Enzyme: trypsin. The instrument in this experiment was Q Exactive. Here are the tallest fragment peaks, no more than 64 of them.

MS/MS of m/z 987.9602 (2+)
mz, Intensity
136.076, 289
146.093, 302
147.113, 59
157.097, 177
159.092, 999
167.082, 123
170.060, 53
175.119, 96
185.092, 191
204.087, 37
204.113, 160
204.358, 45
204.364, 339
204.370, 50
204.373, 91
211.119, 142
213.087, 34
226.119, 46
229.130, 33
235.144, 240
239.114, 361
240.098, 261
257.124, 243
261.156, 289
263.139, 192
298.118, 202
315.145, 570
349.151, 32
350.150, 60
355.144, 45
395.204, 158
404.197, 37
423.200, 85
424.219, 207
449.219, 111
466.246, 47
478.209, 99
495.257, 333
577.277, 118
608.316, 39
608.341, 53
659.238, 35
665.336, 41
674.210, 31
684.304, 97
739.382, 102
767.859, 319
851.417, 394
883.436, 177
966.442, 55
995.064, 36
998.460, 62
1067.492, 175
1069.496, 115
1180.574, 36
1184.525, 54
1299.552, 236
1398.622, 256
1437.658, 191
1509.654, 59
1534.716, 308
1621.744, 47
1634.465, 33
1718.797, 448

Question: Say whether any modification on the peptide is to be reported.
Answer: Yes, the peptide bears carbamidomethylation on C7.

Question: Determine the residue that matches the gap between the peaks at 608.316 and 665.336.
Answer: Gap of 57.020 observed, consistent with residue mass 57.021 for glycine (G).

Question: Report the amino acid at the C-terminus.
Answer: Arginine (R)

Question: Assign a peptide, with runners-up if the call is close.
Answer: QQPSPPC[Carbamidomethyl]LTDWGNVGYR
Probability correct: 0.99

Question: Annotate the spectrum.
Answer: y(1) +R at 175.119, y(3) +GY at 395.204, y(5) +NV at 608.316, y(6) +G at 665.336, y(7) +W at 851.417, y(8) +D at 966.442, y(9) +T at 1067.492, y(10) +L at 1180.574, y(12) +PC[Carbamidomethyl] at 1437.658, y(13) +P at 1534.716, y(13)^2+ at 767.859, y(14) +S at 1621.744, y(15) +P at 1718.797, b(2) +QQ at 257.124, b(2)-18 at 239.114, b(2)-17 at 240.098, b(4)-18 at 423.200, a(2) at 229.130, int(VG) at 157.097, int(PS-18) at 167.082, int(PS) at 185.092, int(QP) at 226.119, int(PPC[Carbamidomethyl]) at 355.144, int(PPC[Carbamidomethyl]LTD) at 684.304, immonium Y at 136.076, immonium W at 159.092